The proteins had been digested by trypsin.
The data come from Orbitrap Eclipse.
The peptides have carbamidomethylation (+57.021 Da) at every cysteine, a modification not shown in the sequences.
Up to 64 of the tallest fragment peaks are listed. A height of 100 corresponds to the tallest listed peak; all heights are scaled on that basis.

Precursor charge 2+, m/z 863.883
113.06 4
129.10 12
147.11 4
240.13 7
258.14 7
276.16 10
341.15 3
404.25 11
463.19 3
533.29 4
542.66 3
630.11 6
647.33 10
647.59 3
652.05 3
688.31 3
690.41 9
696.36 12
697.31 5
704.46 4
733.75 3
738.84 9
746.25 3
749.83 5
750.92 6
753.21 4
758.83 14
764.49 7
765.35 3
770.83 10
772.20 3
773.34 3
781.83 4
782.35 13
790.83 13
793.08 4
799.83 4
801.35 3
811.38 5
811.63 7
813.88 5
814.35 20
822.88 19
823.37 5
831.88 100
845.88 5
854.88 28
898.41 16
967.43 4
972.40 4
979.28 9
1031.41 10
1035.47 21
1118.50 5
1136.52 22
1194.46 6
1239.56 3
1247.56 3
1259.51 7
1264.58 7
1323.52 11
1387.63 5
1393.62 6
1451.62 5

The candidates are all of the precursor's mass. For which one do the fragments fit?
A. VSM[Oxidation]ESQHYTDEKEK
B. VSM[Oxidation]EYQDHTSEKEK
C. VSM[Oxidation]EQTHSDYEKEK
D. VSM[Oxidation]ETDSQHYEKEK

Choice C, VSM[Oxidation]EQTHSDYEKEK. Compare the matched b and y ions: 14 for A, 14 for B, 20 for C and 16 for D.

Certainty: secure, 99%
Assigned peaks:
y1-H2O: 129.10
y1: 147.11
y2-H2O: 258.14
y2: 276.16
y3: 404.25
b4: 463.19
y4: 533.29
y11-H2O++: 688.31
y5: 696.36
y11++: 697.31
b7-CH4SO: 765.35
y12++: 770.83
b13-H2O++: 781.83
y13-CH4SO++: 782.35
b13++: 790.83
y6: 811.38
y13++: 814.35
precursor-CH4SO++: 831.88
precursor-H2O++: 854.88
y7: 898.41
b9: 1031.41
y8: 1035.47
y9-H2O: 1118.50
y9: 1136.52
b10: 1194.46
y10-NH3: 1247.56
b11-CH4SO: 1259.51
y10: 1264.58
b11: 1323.52
y11: 1393.62
b12: 1451.62